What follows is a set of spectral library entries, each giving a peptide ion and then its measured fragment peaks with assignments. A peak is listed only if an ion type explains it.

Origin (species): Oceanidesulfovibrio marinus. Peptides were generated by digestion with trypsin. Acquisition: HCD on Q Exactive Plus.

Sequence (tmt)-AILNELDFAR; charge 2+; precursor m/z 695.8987
1090.589 0.14 "y9"
998.570 0.52 "b7"
977.504 0.15 "y8"
864.417 0.10 "y7"
770.460 0.23 "b5"
687.385 0.10 "precursor-NH3++"
641.419 0.11 "b4"
621.334 0.15 "y5"
527.375 0.18 "b3"
414.291 0.31 "b2"
393.224 1.00 "y3"
301.207 0.38 "b1"
273.212 0.15 "a1"
230.170 0.67 "tag ion"
229.129 0.12 "y2-NH3"
175.119 0.55 "y1"
158.092 0.11 "y1-NH3"
120.081 0.36 "F immonium"
Reliability: 99%